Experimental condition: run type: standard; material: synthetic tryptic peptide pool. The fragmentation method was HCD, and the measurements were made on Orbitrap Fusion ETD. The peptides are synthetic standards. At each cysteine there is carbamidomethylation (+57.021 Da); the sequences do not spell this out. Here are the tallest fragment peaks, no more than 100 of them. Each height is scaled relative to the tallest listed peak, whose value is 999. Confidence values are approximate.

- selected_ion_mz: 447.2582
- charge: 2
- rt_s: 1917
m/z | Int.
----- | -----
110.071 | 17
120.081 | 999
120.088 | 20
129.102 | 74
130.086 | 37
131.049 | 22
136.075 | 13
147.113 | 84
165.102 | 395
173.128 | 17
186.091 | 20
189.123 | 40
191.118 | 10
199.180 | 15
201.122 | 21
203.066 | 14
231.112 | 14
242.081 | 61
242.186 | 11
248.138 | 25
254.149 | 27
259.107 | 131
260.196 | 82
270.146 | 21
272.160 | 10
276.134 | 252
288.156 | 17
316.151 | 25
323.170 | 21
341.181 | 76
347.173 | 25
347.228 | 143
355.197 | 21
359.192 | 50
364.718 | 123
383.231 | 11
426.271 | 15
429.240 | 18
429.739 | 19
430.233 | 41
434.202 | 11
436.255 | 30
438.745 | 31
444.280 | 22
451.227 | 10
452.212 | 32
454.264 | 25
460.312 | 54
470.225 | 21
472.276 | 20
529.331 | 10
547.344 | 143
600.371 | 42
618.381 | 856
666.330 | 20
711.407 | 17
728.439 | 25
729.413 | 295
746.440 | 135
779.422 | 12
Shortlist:
  FQASLSLK (prob. 0.99)
Modifications: none
Formula: C41H68N10O12
Monoisotopic mass: 892.5018 Da
Error: +0.0 ppm
Intensity explained: 71%
Bond coverage: 7 of 7
Measured neutral mass: 892.502 Da
Termini: one end was not made by the enzyme
Residues whose order the peaks leave open: none
Identified fragments: 120.081 -> immonium F, 129.102 -> y1-H2O, 130.086 -> y1-NH3, 147.113 -> y1, 173.128 -> int. SL-CO, 201.122 -> int. SL, 242.186 -> y2-H2O, 248.138 -> a2, 254.149 -> int. ASL-H2O, 259.107 -> b2-NH3, 260.196 -> y2, 270.146 -> int. SLS-H2O, 272.160 -> int. ASL, 276.134 -> b2, 288.156 -> int. SLS, 347.173 -> b3, 347.228 -> y3, 359.192 -> int. ASLS, 364.718 -> y7-H2O++, 434.202 -> b4, 438.745 -> p-NH3++, 460.312 -> y4, 529.331 -> y5-H2O, 547.344 -> y5, 600.371 -> y6-H2O, 618.381 -> y6, 746.440 -> y7